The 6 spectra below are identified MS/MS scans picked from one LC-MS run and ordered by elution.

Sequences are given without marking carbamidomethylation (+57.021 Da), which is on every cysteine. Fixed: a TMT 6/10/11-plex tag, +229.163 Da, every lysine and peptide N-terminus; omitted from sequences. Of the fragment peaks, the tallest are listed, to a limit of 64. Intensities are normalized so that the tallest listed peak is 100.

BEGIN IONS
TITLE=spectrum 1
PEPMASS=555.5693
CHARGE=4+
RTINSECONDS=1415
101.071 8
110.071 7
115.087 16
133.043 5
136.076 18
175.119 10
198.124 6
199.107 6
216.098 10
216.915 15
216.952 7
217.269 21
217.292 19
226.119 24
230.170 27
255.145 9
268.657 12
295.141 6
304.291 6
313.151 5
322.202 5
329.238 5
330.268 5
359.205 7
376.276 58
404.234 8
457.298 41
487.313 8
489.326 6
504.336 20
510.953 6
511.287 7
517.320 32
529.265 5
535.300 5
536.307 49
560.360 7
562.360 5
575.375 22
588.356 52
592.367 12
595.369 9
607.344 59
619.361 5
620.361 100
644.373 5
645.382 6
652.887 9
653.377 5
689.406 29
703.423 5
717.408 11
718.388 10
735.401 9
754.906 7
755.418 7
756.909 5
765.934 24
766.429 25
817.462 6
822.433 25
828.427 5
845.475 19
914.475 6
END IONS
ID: SSLATPEDKEQAQK
ID confidence: very strong
Elemental formula: C87[13C]12H166N21[15N]3O32; Explained intensity: 36%; Cleavages seen: 11 of 13; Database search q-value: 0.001
Peaks accounted for: {"y1": 376.276, "b4": 588.356, "b3": 517.320, "b5": 689.406, "whole tag": 230.170, "y9^2+": 765.934, "y3": 575.375, "y2": 504.336, "y8^2+": 717.408, "y6^2+": 595.369, "y7^2+": 652.887, "imm Q": 101.071, "b2": 404.234, "y2-NH3": 487.313, "y9^3+ 13C": 511.287, "a4": 560.360, "y9^3+": 510.953, "a3": 489.326, "y4": 703.423, "int(PEDKE)": 828.427, "y7-NH3^2+": 644.373}

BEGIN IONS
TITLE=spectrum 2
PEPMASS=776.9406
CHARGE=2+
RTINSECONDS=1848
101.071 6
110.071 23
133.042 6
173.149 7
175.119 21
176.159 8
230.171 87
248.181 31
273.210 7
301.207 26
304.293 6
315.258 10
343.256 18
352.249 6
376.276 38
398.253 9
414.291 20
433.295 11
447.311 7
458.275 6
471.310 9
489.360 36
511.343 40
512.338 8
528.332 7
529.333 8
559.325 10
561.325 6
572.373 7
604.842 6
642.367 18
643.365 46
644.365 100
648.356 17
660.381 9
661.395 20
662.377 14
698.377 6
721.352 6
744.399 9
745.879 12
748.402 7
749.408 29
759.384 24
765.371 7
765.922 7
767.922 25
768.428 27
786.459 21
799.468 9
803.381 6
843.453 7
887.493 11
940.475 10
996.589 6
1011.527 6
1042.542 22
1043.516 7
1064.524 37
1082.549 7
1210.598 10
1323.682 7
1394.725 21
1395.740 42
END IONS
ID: LQAANAEDIK with a sodium ion in place of a proton (+21.982 Da) (unlocalised)
ID confidence: strong
From protein: Nucleobindin-1 (Nucb1, Q63083); Location: 71-80
Peaks accounted for: {"whole tag": 230.171, "y1": 376.276, "b8": 1064.524, "y2": 489.360, "p-NH3^2+": 768.428, "p-H2O^2+": 767.922, "b1": 343.256, "y6": 940.475, "a1": 315.258, "b2": 471.310, "y8": 1082.549, "imm Q": 101.071, "y7": 1011.527}

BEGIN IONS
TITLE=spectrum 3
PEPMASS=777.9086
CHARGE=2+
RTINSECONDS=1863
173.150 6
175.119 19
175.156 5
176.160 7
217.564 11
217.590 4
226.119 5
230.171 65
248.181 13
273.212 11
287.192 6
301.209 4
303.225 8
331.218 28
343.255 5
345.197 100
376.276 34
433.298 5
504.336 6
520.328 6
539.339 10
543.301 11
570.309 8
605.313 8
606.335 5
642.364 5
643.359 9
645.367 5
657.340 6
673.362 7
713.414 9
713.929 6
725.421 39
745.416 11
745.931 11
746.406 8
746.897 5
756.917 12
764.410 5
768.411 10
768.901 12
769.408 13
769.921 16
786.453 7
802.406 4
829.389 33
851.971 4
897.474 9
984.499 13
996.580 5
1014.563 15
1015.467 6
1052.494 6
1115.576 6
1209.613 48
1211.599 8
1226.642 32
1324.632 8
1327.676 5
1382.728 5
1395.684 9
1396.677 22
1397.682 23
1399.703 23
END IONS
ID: DPQSGDWYK as its M+1 isotope
ID confidence: very strong
Elemental formula: C65[13C]8H106N14[15N]2O21; Explained intensity: 44%; Cleavages seen: 6 of 8; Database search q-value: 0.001; From protein: Ubiquitin carboxyl-terminal hydrolase 48 (Usp48, Q76LT8); Location: 360-368
Peaks accounted for: {"b1": 345.197, "whole tag": 230.171, "y8": 1209.613, "y3": 725.421, "y1": 376.276, "b6": 829.389, "y6": 984.499, "y2": 539.339, "y5": 897.474, "y8^2+": 605.313, "b3": 570.309, "b7": 1015.467, "b4": 657.340}

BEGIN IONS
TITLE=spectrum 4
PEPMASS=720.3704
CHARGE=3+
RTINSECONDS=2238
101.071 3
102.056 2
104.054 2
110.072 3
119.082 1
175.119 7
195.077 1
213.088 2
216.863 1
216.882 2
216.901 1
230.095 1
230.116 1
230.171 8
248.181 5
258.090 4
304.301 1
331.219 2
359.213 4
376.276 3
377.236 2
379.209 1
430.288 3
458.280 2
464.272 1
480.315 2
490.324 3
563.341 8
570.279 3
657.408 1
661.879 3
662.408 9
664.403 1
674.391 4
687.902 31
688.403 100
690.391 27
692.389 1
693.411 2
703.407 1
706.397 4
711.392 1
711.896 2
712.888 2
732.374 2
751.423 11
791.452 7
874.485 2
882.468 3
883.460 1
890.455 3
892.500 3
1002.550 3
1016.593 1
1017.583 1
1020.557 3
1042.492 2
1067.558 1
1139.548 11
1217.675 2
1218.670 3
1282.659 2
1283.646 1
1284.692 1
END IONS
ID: SFVVETQPCMPQTLHR
ID confidence: very strong
Elemental formula: C91[13C]4H152N25[15N]O27S2; Explained intensity: 27%; Cleavages seen: 10 of 15; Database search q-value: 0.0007
Peaks accounted for: {"y9": 1139.548, "y6": 751.423, "b4": 662.408, "whole tag": 230.171, "b3": 563.341, "y1": 175.119, "b5": 791.452, "b7-H2O": 1002.550, "y7": 882.468, "b6": 892.500, "imm H": 110.072, "b7": 1020.557, "imm Q": 101.071, "y9^2+": 570.279, "y8": 1042.492, "imm E": 102.056, "b6-H2O": 874.485, "imm M": 104.054, "b2": 464.272}

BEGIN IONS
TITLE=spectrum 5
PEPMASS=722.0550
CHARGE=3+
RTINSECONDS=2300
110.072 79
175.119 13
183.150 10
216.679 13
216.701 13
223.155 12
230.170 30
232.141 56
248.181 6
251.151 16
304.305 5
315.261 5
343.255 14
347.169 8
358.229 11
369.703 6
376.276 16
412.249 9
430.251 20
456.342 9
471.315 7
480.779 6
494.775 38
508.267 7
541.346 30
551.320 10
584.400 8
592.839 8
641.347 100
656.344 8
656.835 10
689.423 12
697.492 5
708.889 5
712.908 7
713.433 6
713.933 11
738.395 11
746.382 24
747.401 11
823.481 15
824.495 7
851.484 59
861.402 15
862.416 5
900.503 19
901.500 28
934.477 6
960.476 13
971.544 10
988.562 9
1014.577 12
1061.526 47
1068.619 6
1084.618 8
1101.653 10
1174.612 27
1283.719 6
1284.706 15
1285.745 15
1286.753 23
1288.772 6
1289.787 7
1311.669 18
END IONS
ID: EAPNPIHLTVDTGLQN(+0.98)GR as its M+2 isotope
ID confidence: strong
Elemental formula: C90[13C]4H153N26[15N]O31; Explained intensity: 60%; Cleavages seen: 12 of 17
Peaks accounted for: {"b4": 641.347, "imm H": 110.072, "b6": 851.484, "y2": 232.141, "y10": 1061.526, "b7^2+": 494.775, "whole tag": 230.170, "y11": 1174.612, "y7": 746.382, "b2": 430.251, "y12": 1311.669, "int(IH)": 251.151, "b10-NH3": 1284.706, "y8": 861.402, "y1": 175.119, "y9": 960.476, "int(IH-CO)": 223.155, "b5": 738.395, "b8^2+": 551.320, "y12^2+": 656.344, "y3": 347.169, "b9-H2O^2+": 592.839, "b11^2+": 708.889}

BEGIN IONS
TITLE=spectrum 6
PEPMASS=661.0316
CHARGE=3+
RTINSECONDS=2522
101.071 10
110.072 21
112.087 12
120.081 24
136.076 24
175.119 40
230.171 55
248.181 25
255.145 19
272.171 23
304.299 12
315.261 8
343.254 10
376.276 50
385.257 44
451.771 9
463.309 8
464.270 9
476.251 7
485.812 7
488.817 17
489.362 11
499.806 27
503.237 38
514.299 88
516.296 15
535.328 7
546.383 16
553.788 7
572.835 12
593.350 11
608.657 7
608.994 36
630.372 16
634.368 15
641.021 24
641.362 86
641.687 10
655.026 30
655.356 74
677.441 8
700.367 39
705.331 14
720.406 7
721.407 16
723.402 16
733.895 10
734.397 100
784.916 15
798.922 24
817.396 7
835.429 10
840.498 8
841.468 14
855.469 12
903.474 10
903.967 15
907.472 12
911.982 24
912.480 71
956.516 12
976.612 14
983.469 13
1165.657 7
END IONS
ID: FKLEAPDADELPR + a sodium ion in place of a proton (+21.982 Da) (site open)
ID confidence: strong
From protein: Aconitate hydratase, mitochondrial (Aco2, Q9ER34); Location: 522-534
Peaks accounted for: {"b9^2+": 734.397, "y4": 514.299, "b7^2+": 641.362, "p-NH3^3+": 655.356, "whole tag": 230.171, "y3": 385.257, "y1": 175.119, "y6": 700.367, "y9^2+": 503.237, "p-H2O^3+": 655.026, "b10^2+": 798.922, "imm F": 120.081, "y2": 272.171, "y2-NH3": 255.145, "b4^2+": 488.817, "b4": 976.612, "b11^2+": 855.469, "imm R-NH3": 112.087}

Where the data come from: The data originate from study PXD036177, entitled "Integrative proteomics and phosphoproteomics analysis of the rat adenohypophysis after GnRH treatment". Source species: Rattus norvegicus. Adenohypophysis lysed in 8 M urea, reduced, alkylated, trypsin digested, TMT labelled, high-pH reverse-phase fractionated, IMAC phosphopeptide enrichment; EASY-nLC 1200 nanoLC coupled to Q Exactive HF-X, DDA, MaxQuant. Sample conditions: material: adenohypophysis; multiplexed conditions: negative control and GnRH (gonadorelin) treated. Digestion was done with trypsin. Fragmentation technique: HCD.